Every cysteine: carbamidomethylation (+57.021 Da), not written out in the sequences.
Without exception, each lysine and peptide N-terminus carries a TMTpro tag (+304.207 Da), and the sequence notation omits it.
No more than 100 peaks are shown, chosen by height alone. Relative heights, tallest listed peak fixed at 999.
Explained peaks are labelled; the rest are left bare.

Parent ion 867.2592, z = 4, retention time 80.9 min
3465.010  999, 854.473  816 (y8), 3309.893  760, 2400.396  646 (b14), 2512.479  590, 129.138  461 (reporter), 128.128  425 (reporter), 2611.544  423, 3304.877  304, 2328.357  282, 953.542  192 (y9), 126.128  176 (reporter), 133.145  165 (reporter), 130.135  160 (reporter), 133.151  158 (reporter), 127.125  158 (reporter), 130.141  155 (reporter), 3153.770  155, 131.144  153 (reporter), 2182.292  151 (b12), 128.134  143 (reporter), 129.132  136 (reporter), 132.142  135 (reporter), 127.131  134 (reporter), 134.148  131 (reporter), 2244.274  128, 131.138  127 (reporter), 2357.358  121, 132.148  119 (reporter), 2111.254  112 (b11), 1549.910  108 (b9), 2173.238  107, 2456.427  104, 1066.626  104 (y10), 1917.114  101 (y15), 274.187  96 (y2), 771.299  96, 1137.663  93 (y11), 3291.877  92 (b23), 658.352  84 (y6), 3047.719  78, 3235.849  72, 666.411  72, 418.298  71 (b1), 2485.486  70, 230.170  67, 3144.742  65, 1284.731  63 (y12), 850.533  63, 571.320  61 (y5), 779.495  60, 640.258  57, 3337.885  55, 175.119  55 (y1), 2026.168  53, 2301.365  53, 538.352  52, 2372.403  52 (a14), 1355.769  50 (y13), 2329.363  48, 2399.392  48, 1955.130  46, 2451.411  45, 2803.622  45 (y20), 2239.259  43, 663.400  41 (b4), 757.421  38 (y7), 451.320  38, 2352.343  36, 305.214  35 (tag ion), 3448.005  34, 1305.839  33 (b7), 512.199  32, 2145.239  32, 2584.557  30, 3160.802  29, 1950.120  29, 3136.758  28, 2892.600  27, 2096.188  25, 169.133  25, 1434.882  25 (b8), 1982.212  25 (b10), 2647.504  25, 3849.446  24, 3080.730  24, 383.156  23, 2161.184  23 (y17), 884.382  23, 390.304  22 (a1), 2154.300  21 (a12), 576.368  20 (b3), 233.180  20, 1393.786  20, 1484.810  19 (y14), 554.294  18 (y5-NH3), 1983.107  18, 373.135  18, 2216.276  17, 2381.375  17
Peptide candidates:
- IGTSPLKEDKEAFAIVPVSPAEVR 99%
PTMs: only the fixed ones; Molecular formula: C139[13C]21H264N32[15N]6O45; Explained intensity: 52%; Cleavages seen: 18 of 23; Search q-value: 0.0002; Measured neutral mass: 3465.008 Da

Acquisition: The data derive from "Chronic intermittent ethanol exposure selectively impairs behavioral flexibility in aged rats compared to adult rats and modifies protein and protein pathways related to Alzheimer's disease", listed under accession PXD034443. Sample source (organism): Rattus norvegicus. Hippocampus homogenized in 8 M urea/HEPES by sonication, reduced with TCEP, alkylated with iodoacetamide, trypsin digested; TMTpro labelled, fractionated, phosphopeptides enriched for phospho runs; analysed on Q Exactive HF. Conditions of this sample: material: hippocampus; time: young adult (8 weeks old at start); tmt mix: ethanol gavage and water gavage rats; fraction: 11. Enzymatic digestion was performed using trypsin. Mass spectrometer used: Q Exactive HF.